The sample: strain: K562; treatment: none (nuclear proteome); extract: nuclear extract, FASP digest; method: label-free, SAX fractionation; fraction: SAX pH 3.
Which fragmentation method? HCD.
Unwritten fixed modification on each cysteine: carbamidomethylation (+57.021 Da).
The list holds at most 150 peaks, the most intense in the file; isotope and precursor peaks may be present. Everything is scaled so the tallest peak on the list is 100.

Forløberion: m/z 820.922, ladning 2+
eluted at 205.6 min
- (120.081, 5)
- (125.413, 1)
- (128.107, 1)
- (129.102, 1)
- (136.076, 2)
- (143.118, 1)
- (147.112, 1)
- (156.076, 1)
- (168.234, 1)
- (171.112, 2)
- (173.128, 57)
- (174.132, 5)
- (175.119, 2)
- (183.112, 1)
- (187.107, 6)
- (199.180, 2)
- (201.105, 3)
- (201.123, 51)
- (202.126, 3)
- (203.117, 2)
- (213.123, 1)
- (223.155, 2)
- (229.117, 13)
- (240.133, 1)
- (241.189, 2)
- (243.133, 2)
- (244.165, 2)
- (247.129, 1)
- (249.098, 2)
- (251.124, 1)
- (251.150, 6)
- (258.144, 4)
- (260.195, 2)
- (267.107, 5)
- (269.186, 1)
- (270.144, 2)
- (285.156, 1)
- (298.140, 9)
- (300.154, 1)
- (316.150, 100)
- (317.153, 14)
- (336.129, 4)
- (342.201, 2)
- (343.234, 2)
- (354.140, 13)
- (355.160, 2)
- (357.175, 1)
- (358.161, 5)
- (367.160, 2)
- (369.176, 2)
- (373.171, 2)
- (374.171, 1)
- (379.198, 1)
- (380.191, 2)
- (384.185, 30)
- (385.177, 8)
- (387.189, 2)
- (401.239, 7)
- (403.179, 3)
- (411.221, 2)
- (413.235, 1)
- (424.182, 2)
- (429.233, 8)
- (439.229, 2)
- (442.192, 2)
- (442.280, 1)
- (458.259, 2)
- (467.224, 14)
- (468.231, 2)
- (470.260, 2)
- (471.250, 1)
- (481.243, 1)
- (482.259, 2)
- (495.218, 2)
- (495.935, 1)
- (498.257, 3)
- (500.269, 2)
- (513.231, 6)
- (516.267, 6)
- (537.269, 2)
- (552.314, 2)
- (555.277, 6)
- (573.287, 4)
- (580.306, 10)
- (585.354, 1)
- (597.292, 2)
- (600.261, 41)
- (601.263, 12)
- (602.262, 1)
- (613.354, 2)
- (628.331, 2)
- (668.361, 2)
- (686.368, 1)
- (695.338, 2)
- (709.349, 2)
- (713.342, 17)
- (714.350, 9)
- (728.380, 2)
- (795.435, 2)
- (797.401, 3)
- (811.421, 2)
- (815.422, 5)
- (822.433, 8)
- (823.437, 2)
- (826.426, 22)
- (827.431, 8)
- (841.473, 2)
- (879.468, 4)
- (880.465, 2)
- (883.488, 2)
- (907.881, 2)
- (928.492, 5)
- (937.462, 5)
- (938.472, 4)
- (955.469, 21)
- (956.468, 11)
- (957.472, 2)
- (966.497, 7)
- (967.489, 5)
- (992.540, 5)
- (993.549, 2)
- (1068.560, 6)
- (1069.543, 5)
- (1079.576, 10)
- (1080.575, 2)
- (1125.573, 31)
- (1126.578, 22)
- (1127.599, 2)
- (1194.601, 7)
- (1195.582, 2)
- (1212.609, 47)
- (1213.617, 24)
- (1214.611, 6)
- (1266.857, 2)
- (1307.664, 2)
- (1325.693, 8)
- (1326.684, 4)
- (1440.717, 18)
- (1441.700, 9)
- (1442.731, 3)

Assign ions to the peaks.
247.129	y2+
384.185	y3+
513.231	y4+
600.261	y5+
713.342	y6+
826.426	y7+
955.469	y8+
1068.560	y9+
1125.573	y10+
1212.609	y11+
1325.693	y12+
1440.717	y13+
201.123	b2+
316.150	b3+
429.233	b4+
516.267	b5+
573.287	b6+
686.368	b7+
815.422	b8+
928.492	b9+
229.117	y2-H2O+
495.218	y4-H2O+
695.338	y6-H2O+
937.462	y8-H2O+
1194.601	y11-H2O+
1307.664	y12-H2O+
183.112	b2-H2O+
298.140	b3-H2O+
411.221	b4-H2O+
498.257	b5-H2O+
555.277	b6-H2O+
668.361	b7-H2O+
797.401	b8-H2O+
173.128	a2+
401.239	a4+
143.118	int(GL-CO)
171.112	int(GL)
223.155	int(HL-CO)
240.133	int(LSG-H2O)
243.133	int(LE)
249.098	int(EH-H2O)
251.150	int(HL)
258.144	int(LSG)
267.107	int(EH)
300.154	int(GLE)
336.129	int(SEH-H2O)
342.201	int(LDL)
354.140	int(SEH)
373.171	int(DLSG)
380.191	int(EHL)
387.189	int(SGLE)
467.224	int(LSEH)
174.132	a2+ 13C
202.126	b2+ 13C
317.153	b3+ 13C
468.231	int(LSEH) 13C
601.263	y5+ 13C
602.262	y5+ 13C2
714.350	y6+ 13C
827.431	y7+ 13C
938.472	y8-H2O+ 13C
956.468	y8+ 13C
957.472	y8+ 13C2
1126.578	y10+ 13C
1213.617	y11+ 13C
1214.611	y11+ 13C2

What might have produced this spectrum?
SLDLSGLELLSEHLD
Confidence: high
Lower-ranked matches: none found